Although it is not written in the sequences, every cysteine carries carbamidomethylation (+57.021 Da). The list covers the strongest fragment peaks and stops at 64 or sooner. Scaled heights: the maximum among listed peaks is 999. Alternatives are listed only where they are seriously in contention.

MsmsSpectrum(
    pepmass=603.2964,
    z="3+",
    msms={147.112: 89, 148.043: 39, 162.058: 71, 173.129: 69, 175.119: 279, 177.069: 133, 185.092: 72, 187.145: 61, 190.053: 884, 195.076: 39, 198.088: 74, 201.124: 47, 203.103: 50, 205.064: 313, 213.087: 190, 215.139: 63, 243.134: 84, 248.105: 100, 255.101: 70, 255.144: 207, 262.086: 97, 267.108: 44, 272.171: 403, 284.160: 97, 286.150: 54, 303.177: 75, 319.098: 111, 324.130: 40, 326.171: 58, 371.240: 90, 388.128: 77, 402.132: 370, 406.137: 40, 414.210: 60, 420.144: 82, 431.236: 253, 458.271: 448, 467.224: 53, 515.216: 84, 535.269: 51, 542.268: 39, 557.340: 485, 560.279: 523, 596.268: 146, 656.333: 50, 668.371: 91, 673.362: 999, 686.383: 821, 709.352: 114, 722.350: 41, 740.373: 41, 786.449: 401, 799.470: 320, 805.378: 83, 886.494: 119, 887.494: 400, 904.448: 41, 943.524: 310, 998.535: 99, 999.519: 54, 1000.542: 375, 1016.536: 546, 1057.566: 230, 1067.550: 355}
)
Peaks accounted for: 175.119 y1 +R; 272.171 y2 +P; 371.240 y3 +V; 458.271 y4 +S; 557.340 y5 +V; 686.383 y6 +E; 799.470 y7 +I; 886.494 y8 +S; 943.524 y9 +G; 1000.542 y10 +G; 1057.566 y11 +G; 255.144 y2-NH3; 668.371 y6-H2O; 284.160 int SVP
Top hit: DFNSRMGGGSIEVSVPR 99%
Formula: C75H122N24O26S
Error: -0.5 ppm
Explained intensity: 35%
Backbone bonds with an ion: 11 of 16
Organism: Homo sapiens
Cleavage: one end was not made by the enzyme
Order taken from the database: D1-M6

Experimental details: The analysed material came from Homo sapiens. Enzyme used for proteolysis: trypsin. MS used: Q Exactive HF. Processing: isotope clusters collapsed and converted to charge 1; other peaks left as measured.